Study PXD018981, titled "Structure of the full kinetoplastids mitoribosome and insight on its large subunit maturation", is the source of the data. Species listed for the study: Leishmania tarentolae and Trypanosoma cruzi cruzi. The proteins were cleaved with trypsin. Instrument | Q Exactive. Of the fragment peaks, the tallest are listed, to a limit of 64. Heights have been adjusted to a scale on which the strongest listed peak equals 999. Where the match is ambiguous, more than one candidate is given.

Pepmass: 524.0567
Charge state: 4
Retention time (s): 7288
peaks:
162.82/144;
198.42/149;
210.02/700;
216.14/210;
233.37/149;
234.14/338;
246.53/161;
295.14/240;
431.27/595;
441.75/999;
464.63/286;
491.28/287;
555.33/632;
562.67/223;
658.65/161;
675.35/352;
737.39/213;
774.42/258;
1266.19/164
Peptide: RQVVRQDVKPLVFFFSK
Match probability: 90%
Close rivals: none in contention
Calculated monoisotopic mass: 2092.1946 Da; Precursor error: +1.5 ppm; Intensity explained: 53%; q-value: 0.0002; Protein's organism: Trypanosoma cruzi; Residues whose order the peaks leave open: R1-D7, P10-L11, S16-K17
Peak annotations: [(216.14, "y2-H2O"), (234.14, "y2"), (295.14, "FF internal"), (441.75, "b7++"), (491.28, "b8++"), (555.33, "b9++"), (675.35, "y5"), (774.42, "y6")]